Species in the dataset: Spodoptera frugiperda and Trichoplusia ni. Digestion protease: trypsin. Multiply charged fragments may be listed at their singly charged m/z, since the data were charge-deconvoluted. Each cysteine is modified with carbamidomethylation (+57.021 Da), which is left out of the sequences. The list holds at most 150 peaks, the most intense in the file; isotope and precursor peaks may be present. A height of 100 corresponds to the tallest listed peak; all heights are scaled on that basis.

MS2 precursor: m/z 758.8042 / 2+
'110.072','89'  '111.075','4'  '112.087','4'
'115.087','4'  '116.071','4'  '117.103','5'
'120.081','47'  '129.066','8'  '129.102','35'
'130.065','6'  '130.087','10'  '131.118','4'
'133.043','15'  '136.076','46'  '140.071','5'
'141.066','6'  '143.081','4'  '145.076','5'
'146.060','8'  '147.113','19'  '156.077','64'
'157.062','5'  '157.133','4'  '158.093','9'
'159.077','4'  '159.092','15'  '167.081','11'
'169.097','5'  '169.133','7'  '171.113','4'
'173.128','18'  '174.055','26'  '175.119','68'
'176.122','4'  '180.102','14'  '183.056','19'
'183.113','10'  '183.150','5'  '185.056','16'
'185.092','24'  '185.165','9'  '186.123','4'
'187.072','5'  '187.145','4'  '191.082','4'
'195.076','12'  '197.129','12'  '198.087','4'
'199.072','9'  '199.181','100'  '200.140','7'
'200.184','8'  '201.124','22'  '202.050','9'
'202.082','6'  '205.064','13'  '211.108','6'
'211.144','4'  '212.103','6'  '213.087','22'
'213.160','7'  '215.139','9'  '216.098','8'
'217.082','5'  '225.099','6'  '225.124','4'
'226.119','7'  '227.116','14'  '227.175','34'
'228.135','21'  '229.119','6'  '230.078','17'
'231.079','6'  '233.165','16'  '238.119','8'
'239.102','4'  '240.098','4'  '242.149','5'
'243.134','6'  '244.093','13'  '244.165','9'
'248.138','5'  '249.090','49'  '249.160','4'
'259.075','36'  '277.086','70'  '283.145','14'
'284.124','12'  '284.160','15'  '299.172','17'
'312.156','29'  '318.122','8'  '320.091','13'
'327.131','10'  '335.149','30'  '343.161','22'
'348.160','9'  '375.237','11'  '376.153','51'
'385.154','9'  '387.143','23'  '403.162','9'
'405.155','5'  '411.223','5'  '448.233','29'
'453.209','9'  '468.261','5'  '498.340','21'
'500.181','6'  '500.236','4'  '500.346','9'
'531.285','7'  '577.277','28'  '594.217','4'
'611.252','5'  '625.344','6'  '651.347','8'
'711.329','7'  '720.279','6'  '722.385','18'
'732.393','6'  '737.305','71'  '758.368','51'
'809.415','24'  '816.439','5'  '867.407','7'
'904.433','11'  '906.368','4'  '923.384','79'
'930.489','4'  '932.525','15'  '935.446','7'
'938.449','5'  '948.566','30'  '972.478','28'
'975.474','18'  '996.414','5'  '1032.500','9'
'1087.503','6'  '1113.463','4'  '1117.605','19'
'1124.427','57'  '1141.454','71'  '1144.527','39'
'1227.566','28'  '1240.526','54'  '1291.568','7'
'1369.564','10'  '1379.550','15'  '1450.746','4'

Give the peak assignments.
175.119 y1 +R
335.149 y2 +C
448.233 y3 +L
577.277 y4 +E
737.305 y5 +C
923.384 y6 +W
1141.454 y7 +W[Dioxidation]
1240.526 y8 +V
1369.564 y9 +E
277.086 b2 +M[Oxidation]E
376.153 b3 +V
594.217 b4 +W[Dioxidation]
158.093 y1-NH3
318.122 y2-NH3
720.279 y5-NH3
906.368 y6-NH3
1124.427 y7-NH3
213.087 b2-CH4SO
259.075 b2-H2O
312.156 b3-CH4SO
249.090 a2
348.160 a3
385.154 CEL-H2O internal
403.162 CEL internal
112.087 imm R-NH3
133.043 imm C(cam)
159.092 imm W
176.122 y1 iso1

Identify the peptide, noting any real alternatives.
M[Oxidation]EVW[Dioxidation]WCELCR
Confidence: very likely

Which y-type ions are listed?
y1, y2, y3, y4, y5, y6, y7, y8 and y9.

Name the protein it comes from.
Zinc finger protein on ecdysone puffs isoform X2 (LOC118273405, A0A9R0DAM3, Spodoptera frugiperda), residues 503 to 512 (shared; other genes: 2).

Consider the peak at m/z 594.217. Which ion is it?
Peak m/z 594.217 -> b4: the first 4 residues (MEVW), charge 1+.

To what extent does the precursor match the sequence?
Error -0.4 ppm vs. calculated m/z 758.8045.